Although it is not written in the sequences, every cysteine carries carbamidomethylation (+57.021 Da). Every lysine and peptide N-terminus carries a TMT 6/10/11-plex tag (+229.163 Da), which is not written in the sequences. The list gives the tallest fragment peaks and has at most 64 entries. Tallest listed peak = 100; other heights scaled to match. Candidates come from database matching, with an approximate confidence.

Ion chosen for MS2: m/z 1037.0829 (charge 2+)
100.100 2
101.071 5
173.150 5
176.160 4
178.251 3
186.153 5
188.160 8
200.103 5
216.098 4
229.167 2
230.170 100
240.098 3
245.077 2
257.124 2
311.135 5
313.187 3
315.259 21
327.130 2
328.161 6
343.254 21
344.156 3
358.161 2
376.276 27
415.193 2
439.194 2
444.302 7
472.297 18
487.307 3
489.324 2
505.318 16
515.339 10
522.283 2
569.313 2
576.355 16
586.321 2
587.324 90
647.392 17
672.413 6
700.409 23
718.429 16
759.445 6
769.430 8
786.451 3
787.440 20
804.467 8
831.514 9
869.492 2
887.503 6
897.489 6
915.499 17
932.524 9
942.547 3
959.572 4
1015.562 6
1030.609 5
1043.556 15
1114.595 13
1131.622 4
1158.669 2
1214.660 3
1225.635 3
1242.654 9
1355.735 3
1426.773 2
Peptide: IEDLSQQAQLAAAEK, probability 99%
Elemental formula: C84[13C]8H155N21[15N]2O30
Explained intensity: 87%
Backbone bonds with an ion: 14 of 14
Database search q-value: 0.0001
Residues the ladder does not order: none
Assigned peaks:
376.28,y1 +K
505.32,y2 +E
576.36,y3 +A
647.39,y4 +A
718.43,y5 +A
831.51,y6 +L
959.57,y7 +Q
1030.61,y8 +A
1158.67,y9 +Q
343.25,b1 +I
472.30,b2 +E
587.32,b3 +D
700.41,b4 +L
787.44,b5 +S
915.50,b6 +Q
1043.56,b7 +Q
1114.60,b8 +A
1242.65,b9 +Q
1355.74,b10 +L
1426.77,b11 +A
487.31,y2-H2O
942.55,y7-NH3
569.31,b3-H2O
769.43,b5-H2O
897.49,b6-H2O
1225.64,b9-NH3
315.26,a1
444.30,a2
672.41,a4
759.45,a5
887.50,a6
1015.56,a7
1214.66,a9
200.10,int(QA)
216.10,int(SQ)
245.08,int(ED)
257.12,int(QQ)
313.19,int(AQL)
328.16,int(QQA)
344.16,int(SQQ)
358.16,int(EDL)
415.19,int(SQQA)
101.07,Imm-Q
230.17,tag ion

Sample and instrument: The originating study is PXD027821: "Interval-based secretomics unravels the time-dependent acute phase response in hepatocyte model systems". Species of origin: Homo sapiens. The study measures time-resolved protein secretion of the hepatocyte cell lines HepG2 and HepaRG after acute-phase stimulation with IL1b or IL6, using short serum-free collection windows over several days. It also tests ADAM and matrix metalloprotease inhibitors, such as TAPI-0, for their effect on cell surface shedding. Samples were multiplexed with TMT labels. Recorded for this sample: material: secretome (cell culture supernatant). The protease used was trypsin. MS instrument: Q Exactive.